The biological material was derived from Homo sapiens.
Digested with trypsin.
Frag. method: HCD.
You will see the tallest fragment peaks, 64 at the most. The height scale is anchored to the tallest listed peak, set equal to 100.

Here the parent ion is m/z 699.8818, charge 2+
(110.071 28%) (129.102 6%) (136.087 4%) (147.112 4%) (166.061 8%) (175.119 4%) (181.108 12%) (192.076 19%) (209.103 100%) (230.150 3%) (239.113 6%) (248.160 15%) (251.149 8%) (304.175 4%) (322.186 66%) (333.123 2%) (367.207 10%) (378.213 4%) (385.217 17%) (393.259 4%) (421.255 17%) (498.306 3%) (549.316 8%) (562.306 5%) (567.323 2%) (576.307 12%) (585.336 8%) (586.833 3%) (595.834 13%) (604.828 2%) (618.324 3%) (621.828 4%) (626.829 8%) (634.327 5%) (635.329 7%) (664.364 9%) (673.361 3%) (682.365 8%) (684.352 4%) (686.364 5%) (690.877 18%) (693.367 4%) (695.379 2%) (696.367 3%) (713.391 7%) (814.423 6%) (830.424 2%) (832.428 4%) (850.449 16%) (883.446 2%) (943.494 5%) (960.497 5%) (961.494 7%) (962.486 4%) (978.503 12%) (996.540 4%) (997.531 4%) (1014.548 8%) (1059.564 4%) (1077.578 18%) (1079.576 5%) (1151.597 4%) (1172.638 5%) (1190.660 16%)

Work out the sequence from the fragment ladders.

Taking the precursor at m/z 699.8818 with its charge of 2+, we get a neutral mass of 1397.749 Da.

y ladder as read from the C-terminus, with water plus a proton (19.018) as the base:
y1 147.112: +128.094 = K
y2 248.160: +101.048 = T
y3 385.217: +137.057 = H
y4 498.306: +113.089 = L/I
y5 585.336: +87.030 = S
y6 713.391: +128.055 = Q
y7 850.449: +137.058 = H
y8 978.503: +128.054 = Q
y9 1077.578: +99.075 = V
y10 1190.660: +113.082 = L/I
Difference between MH+ and the last y ion: 208.10 = tentatively A + H, order unknown

The b series goes from the N-terminus, and its starting value is a proton (1.007):
b2 209.103: +208.096 = tentatively A + H, order unknown
b3 322.186: +113.083 = L/I
b4 421.255: +99.069 = V
b5 549.316: +128.061 = Q
b6 686.364: +137.048 = H
b7 814.423: +128.059 = Q
b9 1014.548: +200.125 = tentatively L/I + S, or T + V, order unknown
b10 1151.597: +137.049 = H
Interval from the last b ion to the full peptide (MH+ less H2O): 229.15 = tentatively K + T, order unknown

Together the steps give [gap 208.096]LVQHQSLHTK, with each open stretch written as its mass. L stands for leucine or isoleucine, which have the same mass.

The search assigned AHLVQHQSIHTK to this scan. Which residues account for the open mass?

208.096 Da is AH, whose residues add up to 208.096.
Whole peptide: calculated 1397.753 Da, measured 1397.749.

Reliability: 0.99
Interpreted peaks: y1 (147.112), y2 (248.160), y3 (385.217), y4 (498.306), y5 (585.336), y6 (713.391), y7 (850.449), y8 (978.503), y9 (1077.578), y10 (1190.660), y10++ (595.834), y11++ (664.364), b2 (209.103), b3 (322.186), b4 (421.255), b5 (549.316), b6 (686.364), b7 (814.423), b9 (1014.548), b10 (1151.597), b10++ (576.307), b11++ (626.829), y1-H2O (129.102), y2-H2O (230.150), y3-H2O (367.207), y5-H2O (567.323), y6-H2O (695.379), y6-NH3 (696.367), y8-H2O (960.497), y9-H2O (1059.564), y10-H2O++ (586.833), b3-H2O (304.175), b8-H2O (883.446), b9-H2O (996.540), a2 (181.108), a4 (393.259), precursor-H2O++ (690.877), internal HT (239.113), internal HL (251.149), immonium H (110.071)